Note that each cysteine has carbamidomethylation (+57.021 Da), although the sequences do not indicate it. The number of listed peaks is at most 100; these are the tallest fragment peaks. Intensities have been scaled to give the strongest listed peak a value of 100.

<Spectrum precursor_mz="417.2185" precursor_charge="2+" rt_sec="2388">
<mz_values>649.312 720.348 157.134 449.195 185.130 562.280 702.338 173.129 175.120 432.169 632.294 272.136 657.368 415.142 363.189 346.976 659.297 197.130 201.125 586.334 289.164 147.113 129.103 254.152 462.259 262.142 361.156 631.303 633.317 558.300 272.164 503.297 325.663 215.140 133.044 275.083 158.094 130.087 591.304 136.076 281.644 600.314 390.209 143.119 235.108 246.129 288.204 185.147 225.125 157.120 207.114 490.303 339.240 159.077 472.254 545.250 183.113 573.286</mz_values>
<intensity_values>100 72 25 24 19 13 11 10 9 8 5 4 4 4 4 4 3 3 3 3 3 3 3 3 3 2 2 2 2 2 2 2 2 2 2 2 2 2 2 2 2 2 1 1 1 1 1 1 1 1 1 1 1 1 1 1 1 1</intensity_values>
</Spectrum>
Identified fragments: y1 at 175.120 | y2 at 289.164 | y3 at 449.195 | y4 at 562.280 | y4^2 at 281.644 | y5 at 649.312 | y6 at 720.348 | b2 at 185.130 | b3 at 272.164 | y1-NH3 at 158.094 | y2-NH3 at 272.136 | y3-NH3 at 432.169 | y4-NH3 at 545.250 | y5-H2O at 631.303 | y6-H2O at 702.338 | b3-H2O at 254.152 | a2 at 157.134 | internal-AS at 159.077 | internal-SL-CO at 173.129 | internal-SL-H2O at 183.113 | internal-SL at 201.125 | internal-CN at 275.083 | internal-SLC at 361.156 | C(cam) immonium at 133.044
Likeliest peptide: IASLCNR
Probability correct: 99%
Mods: only the fixed ones; Monoisotopic mass: 832.4225 Da; Share of listed intensity explained: 81%; Order not fixed by the main ion series: none

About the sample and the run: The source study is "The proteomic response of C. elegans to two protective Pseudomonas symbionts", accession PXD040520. The sample material stems from Caenorhabditis elegans. Protease: trypsin. Which instrument and fragmentation? Orbitrap Fusion Lumos and HCD.